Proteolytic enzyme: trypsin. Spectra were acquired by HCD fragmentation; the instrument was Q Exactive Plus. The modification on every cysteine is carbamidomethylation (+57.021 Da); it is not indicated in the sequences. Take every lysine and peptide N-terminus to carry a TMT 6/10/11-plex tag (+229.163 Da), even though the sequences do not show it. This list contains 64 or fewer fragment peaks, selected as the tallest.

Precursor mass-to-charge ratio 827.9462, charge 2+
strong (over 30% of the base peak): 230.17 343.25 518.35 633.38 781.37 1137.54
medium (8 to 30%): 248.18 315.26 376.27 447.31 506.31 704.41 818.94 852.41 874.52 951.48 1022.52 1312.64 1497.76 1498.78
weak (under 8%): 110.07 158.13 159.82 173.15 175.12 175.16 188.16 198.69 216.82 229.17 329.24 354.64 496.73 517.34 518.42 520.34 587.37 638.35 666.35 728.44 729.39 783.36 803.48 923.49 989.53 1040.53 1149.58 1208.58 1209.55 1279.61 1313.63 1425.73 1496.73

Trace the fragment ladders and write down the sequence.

The precursor ion at m/z 827.9462 carries charge 2+, so its neutral mass is 1653.878 Da.

y series (read from the C-terminus; start 19.018, water plus a proton):
y1 376.27: +357.25 = K(+229.16)
y2 447.31: +71.04 = A
y3 518.35: +71.04 = A
y4 633.38: +115.03 = maybe D
y5 704.41: +71.03 = A
y6 803.48: +99.07 = V
y7 874.52: +71.04 = A
y8 989.53: +115.01 = D
y9 1149.58: +160.05 = C(+57.02)
y10 1312.64: +163.06 = Y
Remaining mass between the last y ion and MH+: 342.25 = L/I with the terminal +229.16

b-ion series, N-terminus onward, starting at 1.007 (a proton):
b1 343.25: +342.24 = L/I with the terminal +229.16
b2 506.31: +163.06 = Y
b3 666.35: +160.04 = C(+57.02)
b4 781.37: +115.02 = D
b5 852.41: +71.04 = A
b6 951.48: +99.07 = V
b7 1022.52: +71.04 = A
b8 1137.54: +115.02 = maybe D
b9 1208.58: +71.04 = A
b10 1279.61: +71.03 = A
MH+ - H2O - last b ion: 357.26 = K(+229.16)

Result: LYCDAVA[gap 115.02]AAK, incomplete where a mass is shown. Leu and Ile weigh the same, so both are written L.

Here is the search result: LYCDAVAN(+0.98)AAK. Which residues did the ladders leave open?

Gap 115.02 -> N(+0.98) (115.027)
The peptide's calculated mass is 1653.880 Da.

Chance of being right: 0.99
Identified fragments: [(376.27, "y1 +K"), (447.31, "y2 +A"), (518.35, "y3 +A"), (633.38, "y4 +N(+0.98)"), (704.41, "y5 +A"), (803.48, "y6 +V"), (874.52, "y7 +A"), (989.53, "y8 +D"), (1149.58, "y9 +C"), (1312.64, "y10 +Y"), (343.25, "b1 +L"), (506.31, "b2 +Y"), (666.35, "b3 +C"), (781.37, "b4 +D"), (852.41, "b5 +A"), (951.48, "b6 +V"), (1022.52, "b7 +A"), (1137.54, "b8 +N(+0.98)"), (1208.58, "b9 +A"), (1279.61, "b10 +A"), (315.26, "a1"), (638.35, "a3"), (923.49, "a6"), (818.94, "p-H2O++"), (230.17, "whole tag")]